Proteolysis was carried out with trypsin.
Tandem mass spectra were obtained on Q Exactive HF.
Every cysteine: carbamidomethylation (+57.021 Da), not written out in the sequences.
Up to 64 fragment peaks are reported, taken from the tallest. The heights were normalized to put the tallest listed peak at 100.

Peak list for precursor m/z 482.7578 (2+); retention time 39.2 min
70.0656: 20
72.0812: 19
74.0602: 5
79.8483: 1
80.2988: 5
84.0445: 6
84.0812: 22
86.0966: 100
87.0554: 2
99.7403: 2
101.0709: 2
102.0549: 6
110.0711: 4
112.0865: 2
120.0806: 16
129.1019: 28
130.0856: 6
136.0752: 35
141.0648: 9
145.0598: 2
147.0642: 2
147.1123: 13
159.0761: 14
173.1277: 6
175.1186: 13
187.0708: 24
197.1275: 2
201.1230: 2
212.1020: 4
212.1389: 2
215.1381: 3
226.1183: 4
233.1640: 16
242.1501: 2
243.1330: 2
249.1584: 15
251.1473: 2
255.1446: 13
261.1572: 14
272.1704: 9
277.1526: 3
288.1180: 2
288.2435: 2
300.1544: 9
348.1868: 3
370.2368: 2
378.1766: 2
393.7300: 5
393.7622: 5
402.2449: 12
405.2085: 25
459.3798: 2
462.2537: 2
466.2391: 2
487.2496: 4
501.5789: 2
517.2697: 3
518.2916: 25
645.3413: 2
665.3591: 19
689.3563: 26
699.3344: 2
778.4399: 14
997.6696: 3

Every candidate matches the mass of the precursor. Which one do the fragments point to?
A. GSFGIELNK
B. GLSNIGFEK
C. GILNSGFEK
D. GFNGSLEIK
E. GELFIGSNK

Candidate E: GELFIGSNK. Matched b and y ions: 3 for A, 2 for B, 2 for C, 1 for D and 9 for E.

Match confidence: 0.99
Fragment matches:
imm(E-H2O): 84.0445
imm(K-NH3): 84.0812
imm(L/I): 86.0966
imm(N): 87.0554
imm(E): 102.0549
imm(F): 120.0806
y_1-H2O: 129.1019
y_1-NH3: 130.0856
internal GS: 145.0598
y_1: 147.1123
a_2: 159.0761
b_2: 187.0708
internal EL-CO: 215.1381
internal EL: 243.1330
y_2: 261.1572
b_3: 300.1544
y_3: 348.1868
y_4: 405.2085
y_5: 518.2916
y_6: 665.3591
y_7: 778.4399